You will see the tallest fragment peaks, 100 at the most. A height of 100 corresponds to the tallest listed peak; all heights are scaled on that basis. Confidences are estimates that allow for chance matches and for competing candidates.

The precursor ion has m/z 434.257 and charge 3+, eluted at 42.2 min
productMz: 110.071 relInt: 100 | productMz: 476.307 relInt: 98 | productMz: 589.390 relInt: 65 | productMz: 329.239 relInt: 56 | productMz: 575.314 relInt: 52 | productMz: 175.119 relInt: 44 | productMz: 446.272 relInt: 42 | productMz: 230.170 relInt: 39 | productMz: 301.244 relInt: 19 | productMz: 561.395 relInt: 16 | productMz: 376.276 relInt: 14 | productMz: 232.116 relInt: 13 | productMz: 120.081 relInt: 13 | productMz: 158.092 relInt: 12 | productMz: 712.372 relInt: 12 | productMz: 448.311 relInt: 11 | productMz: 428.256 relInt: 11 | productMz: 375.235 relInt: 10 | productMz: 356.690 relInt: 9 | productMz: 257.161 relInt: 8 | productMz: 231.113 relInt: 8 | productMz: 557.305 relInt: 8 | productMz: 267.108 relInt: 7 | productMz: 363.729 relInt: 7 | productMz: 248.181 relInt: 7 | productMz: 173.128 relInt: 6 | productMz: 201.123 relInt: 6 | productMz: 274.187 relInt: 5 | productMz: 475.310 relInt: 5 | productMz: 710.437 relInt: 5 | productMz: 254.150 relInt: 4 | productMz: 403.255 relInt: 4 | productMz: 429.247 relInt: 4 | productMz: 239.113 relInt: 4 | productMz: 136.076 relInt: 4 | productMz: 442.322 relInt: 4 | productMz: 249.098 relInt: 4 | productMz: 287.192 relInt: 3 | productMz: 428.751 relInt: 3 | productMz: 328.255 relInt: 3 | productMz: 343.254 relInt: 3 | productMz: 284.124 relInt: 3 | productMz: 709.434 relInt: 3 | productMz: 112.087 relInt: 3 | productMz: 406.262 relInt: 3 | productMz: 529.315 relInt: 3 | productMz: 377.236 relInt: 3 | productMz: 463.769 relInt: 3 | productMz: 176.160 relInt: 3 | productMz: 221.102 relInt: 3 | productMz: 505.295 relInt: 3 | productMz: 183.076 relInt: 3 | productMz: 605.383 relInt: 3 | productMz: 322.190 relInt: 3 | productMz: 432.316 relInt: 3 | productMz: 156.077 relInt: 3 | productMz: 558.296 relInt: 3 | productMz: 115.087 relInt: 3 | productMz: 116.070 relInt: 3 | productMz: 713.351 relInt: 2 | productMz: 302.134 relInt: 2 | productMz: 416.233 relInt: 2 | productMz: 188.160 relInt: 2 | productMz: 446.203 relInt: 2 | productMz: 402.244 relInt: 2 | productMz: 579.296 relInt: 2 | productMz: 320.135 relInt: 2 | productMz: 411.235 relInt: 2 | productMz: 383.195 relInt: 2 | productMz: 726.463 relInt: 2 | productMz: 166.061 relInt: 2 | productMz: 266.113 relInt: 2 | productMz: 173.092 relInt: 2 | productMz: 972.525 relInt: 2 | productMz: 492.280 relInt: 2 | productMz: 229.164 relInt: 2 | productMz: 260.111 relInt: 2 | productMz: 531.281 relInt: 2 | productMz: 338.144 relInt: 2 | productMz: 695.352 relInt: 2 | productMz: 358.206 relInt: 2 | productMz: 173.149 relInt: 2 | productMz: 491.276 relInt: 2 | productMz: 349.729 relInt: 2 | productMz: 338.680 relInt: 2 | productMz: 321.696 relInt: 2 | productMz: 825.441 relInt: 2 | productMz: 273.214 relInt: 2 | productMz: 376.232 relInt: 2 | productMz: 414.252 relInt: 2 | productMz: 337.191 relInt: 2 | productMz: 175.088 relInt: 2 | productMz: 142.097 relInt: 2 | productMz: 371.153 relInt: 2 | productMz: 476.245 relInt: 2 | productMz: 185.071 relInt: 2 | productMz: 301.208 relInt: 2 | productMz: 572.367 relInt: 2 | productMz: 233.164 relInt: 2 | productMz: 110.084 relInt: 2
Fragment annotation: 175.119 y1, 274.187 y2, 375.235 y3, 446.272 y4, 575.314 y5, 712.372 y6, 356.690 y6(2+), 972.525 y8, 329.239 b1, 476.307 b2, 589.390 b3, 363.729 b4(2+), 463.769 b6(2+), 158.092 y1-17, 257.161 y2-17, 358.206 y3-17, 429.247 y4-17, 557.305 y5-18, 695.352 y6-17, 301.244 a1, 448.311 a2, 561.395 a3, 173.092 int(AT), 173.128 int(TV-28), 201.123 int(TV), 239.113 int(HE-28), 249.098 int(HE-18), 267.108 int(HE), 284.124 int(EAT-18), 302.134 int(EAT), 320.135 int(HEA-18), 338.144 int(HEA), 110.071 imm(H), 112.087 imm(R-17), 120.081 imm(F), 230.170 whole tag
Likeliest peptide: [TMT6plex]-VFLHEATVR, secure, 99%
Modified residues: a TMT 6/10/11-plex tag on the N-terminus | Molecular formula: C57[13C]4H98N15[15N]O15 | Neutral mass: 1299.749 Da | Stretches of unproven order: none

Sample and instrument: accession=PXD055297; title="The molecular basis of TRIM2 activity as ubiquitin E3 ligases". Organisms in this study: Homo sapiens and Mus musculus. Sample details: method: TMT isobaric labelling, high pH reversed-phase fractionation, nanoLC-MS/MS DDA; fraction: fraction 3. Cleavage enzyme: trypsin. Ion dissociation was performed by HCD.